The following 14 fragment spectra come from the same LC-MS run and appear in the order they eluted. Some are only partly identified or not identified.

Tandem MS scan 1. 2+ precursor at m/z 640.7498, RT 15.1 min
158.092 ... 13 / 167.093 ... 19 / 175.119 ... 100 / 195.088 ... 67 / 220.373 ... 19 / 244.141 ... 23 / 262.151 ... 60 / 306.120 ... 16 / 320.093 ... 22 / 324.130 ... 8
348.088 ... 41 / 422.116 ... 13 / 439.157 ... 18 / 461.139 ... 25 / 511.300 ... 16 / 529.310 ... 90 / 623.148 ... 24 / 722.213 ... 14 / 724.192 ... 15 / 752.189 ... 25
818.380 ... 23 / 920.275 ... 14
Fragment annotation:
158.092	y1-NH3
167.093	a2
175.119	y1
195.088	b2
244.141	y2-H2O
262.151	y2
320.093	a3
348.088	b3
511.300	y5-H2O
529.310	y5
623.148	b5
724.192	a6
752.189	b6
818.380	y7
920.275	b8
Peptide matches:
1. HGEDC(+57.02)EPAVSR + an aluminium ion in place of three protons (+23.958 Da) (site open) | 90%
Protein match: Histidine-rich glycoprotein (hrg, A0A915VF08)

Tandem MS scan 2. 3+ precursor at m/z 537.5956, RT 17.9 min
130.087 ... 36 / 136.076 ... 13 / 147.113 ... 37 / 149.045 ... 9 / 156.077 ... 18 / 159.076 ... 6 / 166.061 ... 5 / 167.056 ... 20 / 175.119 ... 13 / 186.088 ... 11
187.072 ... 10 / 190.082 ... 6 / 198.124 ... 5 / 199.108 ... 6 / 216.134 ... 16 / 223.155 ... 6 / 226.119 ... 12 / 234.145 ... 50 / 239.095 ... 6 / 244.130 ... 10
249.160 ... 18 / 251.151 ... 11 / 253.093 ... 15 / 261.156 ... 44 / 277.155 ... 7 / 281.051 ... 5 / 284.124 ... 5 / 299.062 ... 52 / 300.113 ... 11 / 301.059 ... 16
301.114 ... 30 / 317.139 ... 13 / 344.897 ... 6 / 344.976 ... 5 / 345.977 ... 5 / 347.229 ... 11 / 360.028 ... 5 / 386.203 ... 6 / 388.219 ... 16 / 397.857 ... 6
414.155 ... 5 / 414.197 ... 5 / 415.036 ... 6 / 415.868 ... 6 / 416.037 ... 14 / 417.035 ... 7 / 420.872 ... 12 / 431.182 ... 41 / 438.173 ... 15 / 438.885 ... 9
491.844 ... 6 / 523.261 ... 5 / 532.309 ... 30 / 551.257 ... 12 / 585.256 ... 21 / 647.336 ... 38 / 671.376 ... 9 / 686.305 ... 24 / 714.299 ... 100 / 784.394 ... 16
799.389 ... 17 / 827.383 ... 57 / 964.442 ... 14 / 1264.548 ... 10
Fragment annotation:
130.087	y1-NH3
147.113	y1
159.076	internal-GE-CO
186.088	internal-GQ
187.072	internal-GE
216.134	y2-H2O
223.155	internal-LH-CO
234.145	y2
251.151	internal-LH
253.093	internal-HN(+0.98)
284.124	b5-H2O^2
300.113	b2-NH3
301.114	internal-N(+0.98)GQ
317.139	b2
347.229	y3
386.203	internal-GQIS
414.155	b3-NH3
414.197	b7^2
431.182	b3
438.173	internal-HN(+0.98)GQ
532.309	y5
585.256	b5
647.336	y6
686.305	a6
714.299	b6
784.394	y7
799.389	a7
827.383	b7
964.442	b8
1264.548	b11
Peptide matches:
1. C(+57.02)RNPGELHN(+0.98)GQISK | 98%
Monoisotopic mass: 1609.7631 Da
Protein match: Complement component 4 binding protein alpha (C4BPA, A0A3Q2HVB6)

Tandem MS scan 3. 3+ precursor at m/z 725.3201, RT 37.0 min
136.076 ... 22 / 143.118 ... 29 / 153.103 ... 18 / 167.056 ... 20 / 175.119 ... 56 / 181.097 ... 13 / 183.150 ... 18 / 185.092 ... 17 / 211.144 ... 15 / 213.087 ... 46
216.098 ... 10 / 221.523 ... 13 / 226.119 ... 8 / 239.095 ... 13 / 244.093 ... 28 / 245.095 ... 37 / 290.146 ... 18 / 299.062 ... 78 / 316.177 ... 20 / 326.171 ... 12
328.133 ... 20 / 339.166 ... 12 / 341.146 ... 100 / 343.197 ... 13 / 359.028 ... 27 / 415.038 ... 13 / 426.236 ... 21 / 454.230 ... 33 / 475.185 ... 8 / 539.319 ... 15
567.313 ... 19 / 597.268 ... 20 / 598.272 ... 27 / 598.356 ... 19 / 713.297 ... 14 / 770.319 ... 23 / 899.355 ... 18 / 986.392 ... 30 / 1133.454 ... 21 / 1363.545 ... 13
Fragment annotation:
175.119	y1
183.150	a2
211.144	b2
290.146	y2
326.171	b3
341.146	internal-PDQ
426.236	a4
454.230	b4
475.185	internal-PM(+15.99)TE
539.319	a5
567.313	b5
598.272	y4
713.297	y5
770.319	y6
899.355	y7
986.392	y8
1133.454	y9
1363.545	y11
Peptide matches:
1. LPDQLPM(+15.99)TEFSEGDNH(+57.02)DR | 55%
2. LPDQLP(+15.99)MTEFSEGDNH(+57.02)DR | 15%
3. another sequence or form | 30%
Positional isomers that this scan does not fully resolve.

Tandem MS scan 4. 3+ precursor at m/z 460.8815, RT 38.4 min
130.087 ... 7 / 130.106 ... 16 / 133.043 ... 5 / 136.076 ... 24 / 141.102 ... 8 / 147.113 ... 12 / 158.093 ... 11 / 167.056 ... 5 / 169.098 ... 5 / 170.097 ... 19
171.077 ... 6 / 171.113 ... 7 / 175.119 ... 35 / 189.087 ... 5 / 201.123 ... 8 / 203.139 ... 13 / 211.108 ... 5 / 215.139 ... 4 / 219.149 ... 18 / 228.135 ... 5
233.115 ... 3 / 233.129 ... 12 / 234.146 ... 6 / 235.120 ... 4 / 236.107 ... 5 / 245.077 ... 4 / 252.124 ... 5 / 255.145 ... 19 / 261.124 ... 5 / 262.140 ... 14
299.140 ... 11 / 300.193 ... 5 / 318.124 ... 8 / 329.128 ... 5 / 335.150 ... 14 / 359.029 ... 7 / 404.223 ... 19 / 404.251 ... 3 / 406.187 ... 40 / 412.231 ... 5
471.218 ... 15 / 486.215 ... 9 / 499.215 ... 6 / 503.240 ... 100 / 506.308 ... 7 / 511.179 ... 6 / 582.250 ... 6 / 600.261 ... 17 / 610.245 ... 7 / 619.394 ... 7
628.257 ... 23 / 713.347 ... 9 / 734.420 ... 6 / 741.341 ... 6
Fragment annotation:
133.043	immonium C(cam)
141.102	internal-PA-CO
158.093	y1-NH3
169.098	internal-PA
175.119	y1
219.149	a2
235.120	internal-HP
252.124	y4^2
318.124	y2-NH3
329.128	internal-PAC(+57.02)
335.150	y2
406.187	y3
471.218	a4
486.215	y4-NH3
499.215	b4
503.240	y4
600.261	a5
610.245	b5-H2O
628.257	b5
713.347	a6
741.341	b6
Peptide matches:
1. VFDLELHPAC(+57.02)R and an aluminium ion in place of three protons (+23.958 Da), position not fixed by the fragments | 90%
Protein match: Procollagen C-endopeptidase enhancer (PCOLCE, F6WZ69)

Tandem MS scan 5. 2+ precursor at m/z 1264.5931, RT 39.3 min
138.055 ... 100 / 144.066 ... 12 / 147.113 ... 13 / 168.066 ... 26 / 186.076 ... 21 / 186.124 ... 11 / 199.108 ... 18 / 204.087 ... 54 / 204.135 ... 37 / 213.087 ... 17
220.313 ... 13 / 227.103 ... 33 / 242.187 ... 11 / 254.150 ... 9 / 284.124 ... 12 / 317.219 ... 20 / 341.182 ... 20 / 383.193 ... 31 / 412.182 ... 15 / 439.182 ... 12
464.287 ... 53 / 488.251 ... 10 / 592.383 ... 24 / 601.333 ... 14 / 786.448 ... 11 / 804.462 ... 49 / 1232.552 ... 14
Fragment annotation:
147.113	y1
186.124	y2-H2O
204.135	y2
213.087	b2
284.124	b3
317.219	y3
412.182	b4
Peptide matches:
1. DPAQELQPPAAGDPQASAGGDTHLGK | 60%
2. another sequence or form | 40%

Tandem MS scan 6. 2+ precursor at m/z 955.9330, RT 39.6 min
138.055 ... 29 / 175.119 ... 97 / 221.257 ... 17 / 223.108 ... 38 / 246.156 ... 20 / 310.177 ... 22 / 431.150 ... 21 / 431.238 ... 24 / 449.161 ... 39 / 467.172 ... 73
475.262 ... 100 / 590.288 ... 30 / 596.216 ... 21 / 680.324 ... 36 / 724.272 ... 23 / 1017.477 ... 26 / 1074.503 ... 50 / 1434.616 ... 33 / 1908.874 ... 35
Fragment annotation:
175.119	y1
246.156	y2
449.161	b4-H2O
467.172	b4
475.262	y4
590.288	y5
596.216	b5
724.272	b6
1017.477	y9
1074.503	y10
Peptide matches:
1. AELEEQLGPMAQDTQAR and an aluminium ion in place of three protons (+23.958 Da), position not fixed by the fragments | 90%
Protein match: Apolipoprotein E (APOE, F6VBP9)

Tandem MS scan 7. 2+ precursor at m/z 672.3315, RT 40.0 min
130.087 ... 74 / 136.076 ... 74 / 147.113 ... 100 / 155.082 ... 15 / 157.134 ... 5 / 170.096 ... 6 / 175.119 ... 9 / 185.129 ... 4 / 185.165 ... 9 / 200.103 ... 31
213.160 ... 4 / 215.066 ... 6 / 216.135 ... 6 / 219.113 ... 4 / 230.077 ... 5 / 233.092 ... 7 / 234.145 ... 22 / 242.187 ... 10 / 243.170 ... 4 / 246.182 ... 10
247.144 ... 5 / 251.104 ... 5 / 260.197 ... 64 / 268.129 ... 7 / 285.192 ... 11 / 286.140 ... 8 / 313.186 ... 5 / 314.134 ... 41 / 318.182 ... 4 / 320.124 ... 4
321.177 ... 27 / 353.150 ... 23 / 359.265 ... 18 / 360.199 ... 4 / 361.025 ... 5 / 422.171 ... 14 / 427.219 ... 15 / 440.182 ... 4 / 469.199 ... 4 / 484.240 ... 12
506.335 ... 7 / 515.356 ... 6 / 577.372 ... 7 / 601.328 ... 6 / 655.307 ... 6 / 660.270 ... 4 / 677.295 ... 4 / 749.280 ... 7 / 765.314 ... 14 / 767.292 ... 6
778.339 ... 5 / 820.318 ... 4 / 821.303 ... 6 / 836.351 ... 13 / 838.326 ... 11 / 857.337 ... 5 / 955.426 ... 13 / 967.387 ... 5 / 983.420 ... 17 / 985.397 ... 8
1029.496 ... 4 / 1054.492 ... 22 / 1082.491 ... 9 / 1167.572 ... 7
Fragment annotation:
130.087	y1-NH3
147.113	y1
157.134	internal-AL-CO
185.129	internal-AL
185.165	internal-VL-CO
200.103	b3
213.160	internal-VL
219.113	internal-AF
242.187	y2-H2O
243.170	y2-NH3
247.144	internal-FV
260.197	y2
285.192	a4
313.186	b4
318.182	internal-AFV
359.265	y3
506.335	y4
577.372	y5
749.280	b8-H2O
767.292	b8
820.318	b9-H2O
821.303	b9-NH3
838.326	b9
967.387	b10-H2O
985.397	b10
Peptide matches:
1. AGALNSNDAFVLK + an aluminium ion in place of three protons (+23.958 Da) (site open) | 90%

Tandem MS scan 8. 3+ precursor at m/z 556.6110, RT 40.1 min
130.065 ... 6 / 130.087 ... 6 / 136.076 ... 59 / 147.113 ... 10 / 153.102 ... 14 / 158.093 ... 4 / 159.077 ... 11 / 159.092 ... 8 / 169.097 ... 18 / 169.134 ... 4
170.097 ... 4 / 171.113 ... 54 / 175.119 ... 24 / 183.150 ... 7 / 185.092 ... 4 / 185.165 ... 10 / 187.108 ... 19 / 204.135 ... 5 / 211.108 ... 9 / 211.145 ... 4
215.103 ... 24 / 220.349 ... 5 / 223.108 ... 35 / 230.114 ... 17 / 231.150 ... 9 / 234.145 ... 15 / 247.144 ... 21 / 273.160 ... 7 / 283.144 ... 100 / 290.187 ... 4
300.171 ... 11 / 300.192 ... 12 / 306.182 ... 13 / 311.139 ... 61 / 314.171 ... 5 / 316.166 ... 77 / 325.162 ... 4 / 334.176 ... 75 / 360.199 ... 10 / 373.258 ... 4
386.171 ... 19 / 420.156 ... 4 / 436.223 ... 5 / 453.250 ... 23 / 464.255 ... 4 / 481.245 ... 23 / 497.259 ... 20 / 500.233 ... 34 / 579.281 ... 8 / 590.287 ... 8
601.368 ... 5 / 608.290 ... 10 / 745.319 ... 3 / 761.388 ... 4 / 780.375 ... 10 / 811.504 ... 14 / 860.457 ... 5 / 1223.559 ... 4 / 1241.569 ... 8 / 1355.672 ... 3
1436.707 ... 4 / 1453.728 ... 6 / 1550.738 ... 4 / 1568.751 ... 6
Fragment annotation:
158.093	y1-NH3
175.119	y1
187.108	a2
215.103	b2
314.171	b3
360.199	y3
497.259	y4
1223.559	y11-H2O
1241.569	y11
1436.707	y13-NH3
1453.728	y13
1550.738	y14-H2O
1568.751	y14
Peptide matches:
1. VDVLPVNLPGEHGQR + a calcium ion in place of two protons (+37.947 Da) (site open) | 40%
2. another sequence or form | 60%

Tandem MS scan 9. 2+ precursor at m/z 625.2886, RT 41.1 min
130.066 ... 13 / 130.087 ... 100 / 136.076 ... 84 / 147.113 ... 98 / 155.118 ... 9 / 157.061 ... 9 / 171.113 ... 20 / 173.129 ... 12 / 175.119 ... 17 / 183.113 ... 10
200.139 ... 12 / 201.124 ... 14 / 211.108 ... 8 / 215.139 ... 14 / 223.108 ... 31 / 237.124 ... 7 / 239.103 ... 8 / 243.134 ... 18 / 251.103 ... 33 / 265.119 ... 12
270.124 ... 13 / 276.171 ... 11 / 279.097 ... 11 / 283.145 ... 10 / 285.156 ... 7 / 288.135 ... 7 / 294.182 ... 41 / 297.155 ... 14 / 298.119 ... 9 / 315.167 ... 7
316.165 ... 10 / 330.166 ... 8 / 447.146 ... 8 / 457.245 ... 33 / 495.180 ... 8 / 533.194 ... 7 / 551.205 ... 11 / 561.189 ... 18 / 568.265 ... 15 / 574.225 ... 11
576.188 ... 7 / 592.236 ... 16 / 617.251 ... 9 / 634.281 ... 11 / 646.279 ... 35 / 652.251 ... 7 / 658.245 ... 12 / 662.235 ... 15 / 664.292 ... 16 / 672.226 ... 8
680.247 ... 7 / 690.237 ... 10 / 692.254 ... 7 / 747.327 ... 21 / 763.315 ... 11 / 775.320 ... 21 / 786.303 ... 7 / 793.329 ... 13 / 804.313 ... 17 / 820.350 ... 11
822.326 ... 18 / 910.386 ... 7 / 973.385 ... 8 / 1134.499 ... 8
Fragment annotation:
130.087	y1-NH3
136.076	immonium Y
147.113	y1
173.129	a2
183.113	b2-H2O
201.124	b2
276.171	y2-H2O
294.182	y2
297.155	b3-H2O
315.167	b3
457.245	y3
646.279	b6-H2O
664.292	b6
775.320	b7-H2O
793.329	b7
804.313	y6-H2O
822.326	y6
Peptide matches:
1. ISNIPDEYFK with an aluminium ion in place of three protons (+23.958 Da) (unlocalised) | 90%

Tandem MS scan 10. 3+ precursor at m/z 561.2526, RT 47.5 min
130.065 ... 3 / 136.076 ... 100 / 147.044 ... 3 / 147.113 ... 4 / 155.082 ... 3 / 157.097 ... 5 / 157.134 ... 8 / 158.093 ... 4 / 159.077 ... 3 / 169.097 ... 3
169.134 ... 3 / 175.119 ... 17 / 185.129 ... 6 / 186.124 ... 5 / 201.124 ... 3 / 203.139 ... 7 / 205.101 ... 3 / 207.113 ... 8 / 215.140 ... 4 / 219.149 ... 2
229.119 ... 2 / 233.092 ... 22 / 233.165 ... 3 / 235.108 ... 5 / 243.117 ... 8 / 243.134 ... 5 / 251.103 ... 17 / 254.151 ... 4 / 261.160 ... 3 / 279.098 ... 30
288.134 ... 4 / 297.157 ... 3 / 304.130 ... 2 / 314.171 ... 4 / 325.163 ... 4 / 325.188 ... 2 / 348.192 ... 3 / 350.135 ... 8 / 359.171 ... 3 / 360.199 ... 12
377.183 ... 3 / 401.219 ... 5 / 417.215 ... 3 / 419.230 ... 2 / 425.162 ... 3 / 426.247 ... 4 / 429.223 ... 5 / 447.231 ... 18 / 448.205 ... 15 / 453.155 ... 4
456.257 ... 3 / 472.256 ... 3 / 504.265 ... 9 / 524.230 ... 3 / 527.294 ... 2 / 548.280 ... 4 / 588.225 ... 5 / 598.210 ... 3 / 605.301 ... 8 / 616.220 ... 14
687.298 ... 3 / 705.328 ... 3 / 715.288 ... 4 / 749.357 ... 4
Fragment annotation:
136.076	immonium Y
157.134	internal-AL-CO
158.093	y1-NH3
159.077	internal-GT
175.119	y1
185.129	internal-AL
251.103	a2
279.098	b2
350.135	b3
360.199	y3
429.223	y4-H2O
447.231	y4
453.155	internal-DALE(+23.96)
548.280	y5
588.225	a5
598.210	b5-H2O
605.301	y6
616.220	b5
687.298	a6
715.288	b6
749.357	y8
Peptide matches:
1. YDALEVFAGSGTSGQR + an aluminium ion in place of three protons (+23.958 Da) (site open) | 90%
Protein match: Procollagen C-endopeptidase enhancer (PCOLCE, F6WZ69)

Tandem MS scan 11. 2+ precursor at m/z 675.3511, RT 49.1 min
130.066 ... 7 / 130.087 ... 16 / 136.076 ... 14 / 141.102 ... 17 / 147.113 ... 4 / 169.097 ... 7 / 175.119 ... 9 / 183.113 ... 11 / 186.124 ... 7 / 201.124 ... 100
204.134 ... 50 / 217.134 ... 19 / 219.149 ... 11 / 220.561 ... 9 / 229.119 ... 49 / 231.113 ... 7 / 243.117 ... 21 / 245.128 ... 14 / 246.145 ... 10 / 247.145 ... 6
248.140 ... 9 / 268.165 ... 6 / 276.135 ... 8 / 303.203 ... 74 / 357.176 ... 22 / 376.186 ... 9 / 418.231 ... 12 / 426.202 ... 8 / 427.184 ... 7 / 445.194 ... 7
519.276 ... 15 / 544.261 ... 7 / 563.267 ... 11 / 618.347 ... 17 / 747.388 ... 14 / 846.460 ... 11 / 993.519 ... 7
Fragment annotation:
186.124	y1-H2O
201.124	a2
204.134	y1
219.149	internal-FV-CO
229.119	b2
247.145	internal-FV
248.140	internal-QF-CO
276.135	internal-QF
303.203	y2
357.176	b3
376.186	internal-FVE
418.231	y3
445.194	internal-EVTD
519.276	y4
618.347	y5
747.388	y6
846.460	y7
993.519	y8
Peptide matches:
1. DLQFVEVTDVK(+57.02) | 65%
2. another sequence or form | 35%

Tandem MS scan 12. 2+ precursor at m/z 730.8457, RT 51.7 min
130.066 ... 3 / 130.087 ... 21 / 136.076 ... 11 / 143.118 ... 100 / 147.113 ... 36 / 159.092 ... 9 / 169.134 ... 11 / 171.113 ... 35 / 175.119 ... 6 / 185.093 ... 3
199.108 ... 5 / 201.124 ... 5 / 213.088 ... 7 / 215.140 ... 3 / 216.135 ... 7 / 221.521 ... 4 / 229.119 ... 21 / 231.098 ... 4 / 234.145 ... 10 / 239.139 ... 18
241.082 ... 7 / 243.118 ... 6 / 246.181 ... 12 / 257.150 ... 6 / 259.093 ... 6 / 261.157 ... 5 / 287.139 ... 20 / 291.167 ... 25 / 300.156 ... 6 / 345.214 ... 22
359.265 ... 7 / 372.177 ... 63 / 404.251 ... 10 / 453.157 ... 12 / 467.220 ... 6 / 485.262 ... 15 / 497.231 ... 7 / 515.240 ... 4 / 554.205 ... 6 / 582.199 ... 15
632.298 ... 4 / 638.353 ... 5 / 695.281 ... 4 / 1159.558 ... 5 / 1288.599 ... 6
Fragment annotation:
130.087	y1-NH3
143.118	a2
147.113	y1
171.113	b2
201.124	internal-SL
216.135	y2-H2O
234.145	y2
291.167	y3
300.156	b3
404.251	y4
453.157	b4
554.205	a5
582.199	b5
638.353	y6
695.281	b6
Peptide matches:
1. GIEEELQFSLGSK, carrying an aluminium ion in place of three protons (+23.958 Da) at an undetermined site | 90%
Protein match: C4a anaphylatoxin (LOC100059239, A0A9L0R7H5)

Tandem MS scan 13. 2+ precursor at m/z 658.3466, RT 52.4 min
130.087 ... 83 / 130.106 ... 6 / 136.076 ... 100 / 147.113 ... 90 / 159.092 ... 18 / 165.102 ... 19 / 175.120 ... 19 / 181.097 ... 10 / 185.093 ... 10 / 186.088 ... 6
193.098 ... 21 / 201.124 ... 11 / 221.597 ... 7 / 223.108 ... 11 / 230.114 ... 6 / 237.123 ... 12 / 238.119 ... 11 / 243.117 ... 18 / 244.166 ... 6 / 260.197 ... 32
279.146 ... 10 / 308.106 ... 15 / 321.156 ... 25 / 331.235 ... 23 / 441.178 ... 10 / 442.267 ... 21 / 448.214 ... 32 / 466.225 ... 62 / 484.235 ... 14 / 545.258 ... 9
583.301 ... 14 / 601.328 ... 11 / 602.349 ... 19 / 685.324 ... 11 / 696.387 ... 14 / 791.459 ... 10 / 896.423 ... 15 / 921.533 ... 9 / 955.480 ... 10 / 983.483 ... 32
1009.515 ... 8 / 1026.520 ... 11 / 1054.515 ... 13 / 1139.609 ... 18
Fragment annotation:
130.087	y1-NH3
136.076	immonium Y
147.113	y1
230.114	b3
260.197	y2
331.235	y3
466.225	y4-H2O
484.235	y4
583.301	y5
696.387	y6
791.459	y7-H2O
Peptide matches:
1. GATYNIIVEALK + an aluminium ion in place of three protons (+23.958 Da) (site open) | 90%
Protein match: Fibronectin (FN1, Q28377)

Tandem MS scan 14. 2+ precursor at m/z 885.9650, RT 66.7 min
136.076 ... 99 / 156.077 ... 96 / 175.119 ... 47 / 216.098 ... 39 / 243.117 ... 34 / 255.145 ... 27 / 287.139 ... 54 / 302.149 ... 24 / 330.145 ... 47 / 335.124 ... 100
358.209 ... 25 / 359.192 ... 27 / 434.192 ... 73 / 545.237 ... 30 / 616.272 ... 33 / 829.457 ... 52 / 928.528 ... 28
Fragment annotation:
330.145	b3-NH3
358.209	y3-H2O
359.192	y3-NH3
545.237	b5-NH3
616.272	b6-NH3
829.457	y7
928.528	y8
Peptide matches:
1. QFASQAN(-17.03)IVGPWIQTK | 25%
2. Q(-17.03)FASQANIVGPWIQTK | 5%
3. another sequence or form | 70%
Positional isomers that this scan does not fully resolve.

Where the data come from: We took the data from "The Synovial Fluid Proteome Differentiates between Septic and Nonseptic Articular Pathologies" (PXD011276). Organism of origin: Equus caballus. The sample: material: synovial fluid; health: healthy; collection: post mortem, abattoir; extract: ProteoMiner low-abundance protein enrichment, on-bead tryptic digest. The proteins underwent trypsin digestion. The mass spectrometer was Q Exactive.